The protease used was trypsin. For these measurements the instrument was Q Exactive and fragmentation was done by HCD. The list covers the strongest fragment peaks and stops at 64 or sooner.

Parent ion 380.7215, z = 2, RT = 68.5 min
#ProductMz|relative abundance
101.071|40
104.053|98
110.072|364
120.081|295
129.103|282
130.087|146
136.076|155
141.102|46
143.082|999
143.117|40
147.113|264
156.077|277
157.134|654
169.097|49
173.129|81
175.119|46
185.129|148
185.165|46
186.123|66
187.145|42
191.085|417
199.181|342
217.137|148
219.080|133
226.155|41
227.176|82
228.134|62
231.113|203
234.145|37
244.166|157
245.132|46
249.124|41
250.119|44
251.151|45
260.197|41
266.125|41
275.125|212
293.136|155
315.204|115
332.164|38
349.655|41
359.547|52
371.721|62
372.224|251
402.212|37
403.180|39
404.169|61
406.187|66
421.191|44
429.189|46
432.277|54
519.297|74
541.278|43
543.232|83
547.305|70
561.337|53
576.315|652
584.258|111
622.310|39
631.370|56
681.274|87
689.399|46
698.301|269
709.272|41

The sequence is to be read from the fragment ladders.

Converting the precursor at m/z 380.7215 (2+) to neutral mass gives 759.428 Da.

Stepping through the y ions from the C-terminus, beginning from water plus a proton (19.018):
y1 147.113: +128.095 = K
y3 315.204: +168.091 = maybe A + P; order not shown
y4 372.224: +57.020 = G
y5 519.297: +147.073 = F
y6 576.315: +57.018 = G
y7 689.399: +113.084 = L/I
MH+ exceeds the last y ion by 71.04, corresponding to A

From these steps alone: ALGFG(168.091 Da)K. L = Leu or Ile.

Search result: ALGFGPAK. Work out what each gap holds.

The gap of 168.091 is PA, calculated 168.090.
The whole peptide comes to 759.428 Da, against 759.428 measured.

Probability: 0.95
Peak annotations: 120.081 imm F, 129.103 y1-H2O, 130.087 y1-NH3, 147.113 y1, 157.134 a2, 185.129 b2, 315.204 y3, 371.721 prec-H2O^2, 372.224 y4, 519.297 y5, 576.315 y6, 689.399 y7